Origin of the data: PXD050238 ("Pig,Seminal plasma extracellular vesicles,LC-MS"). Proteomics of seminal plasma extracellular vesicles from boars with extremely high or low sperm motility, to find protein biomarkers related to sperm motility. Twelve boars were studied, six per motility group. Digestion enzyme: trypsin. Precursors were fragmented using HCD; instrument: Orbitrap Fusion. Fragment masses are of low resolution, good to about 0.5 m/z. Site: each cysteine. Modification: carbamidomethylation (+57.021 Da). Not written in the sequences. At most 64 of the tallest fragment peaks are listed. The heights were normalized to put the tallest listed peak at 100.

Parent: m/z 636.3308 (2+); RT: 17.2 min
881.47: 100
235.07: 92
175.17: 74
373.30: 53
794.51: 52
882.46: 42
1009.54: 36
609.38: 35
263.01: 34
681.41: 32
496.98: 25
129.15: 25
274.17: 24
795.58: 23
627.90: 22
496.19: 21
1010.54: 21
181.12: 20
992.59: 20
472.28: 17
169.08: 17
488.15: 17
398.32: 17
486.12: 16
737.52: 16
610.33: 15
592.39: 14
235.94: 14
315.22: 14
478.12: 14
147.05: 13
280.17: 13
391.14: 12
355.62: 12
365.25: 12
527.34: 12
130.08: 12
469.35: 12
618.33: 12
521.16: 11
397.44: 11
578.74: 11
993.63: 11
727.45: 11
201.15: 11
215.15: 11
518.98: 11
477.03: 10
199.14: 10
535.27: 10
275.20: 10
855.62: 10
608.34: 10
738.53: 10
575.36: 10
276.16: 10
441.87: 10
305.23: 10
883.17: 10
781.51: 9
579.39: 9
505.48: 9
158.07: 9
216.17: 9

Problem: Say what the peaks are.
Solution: [(175.17, "y(1)"), (274.17, "y(2)"), (373.30, "y(3)"), (472.28, "y(4)"), (609.38, "y(5)"), (305.23, "y(5)^2"), (737.52, "y(6)"), (794.51, "y(7)"), (881.47, "y(8)"), (1009.54, "y(9)"), (505.48, "y(9)^2"), (263.01, "b(2)"), (391.14, "b(3)"), (478.12, "b(4)"), (535.27, "b(5)"), (158.07, "y(1)-NH3"), (592.39, "y(5)-NH3"), (235.07, "a(2)"), (610.33, "y(5) 13C"), (795.58, "y(7) 13C"), (882.46, "y(8) 13C"), (1010.54, "y(9) 13C")]

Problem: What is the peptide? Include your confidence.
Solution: DFQSGQHVVVR
Match probability: 0.99
Competing matches: none

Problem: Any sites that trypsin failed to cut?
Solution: Missed sites: 0.

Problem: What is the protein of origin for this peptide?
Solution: Vesicle-fusing ATPase (NSF, A0A8D0MBL6), residues 170 to 180.

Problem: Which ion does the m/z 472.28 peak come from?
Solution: The peak at m/z 472.28 belongs to y(4), i.e. the last 4 residues (VVVR), charge 1+.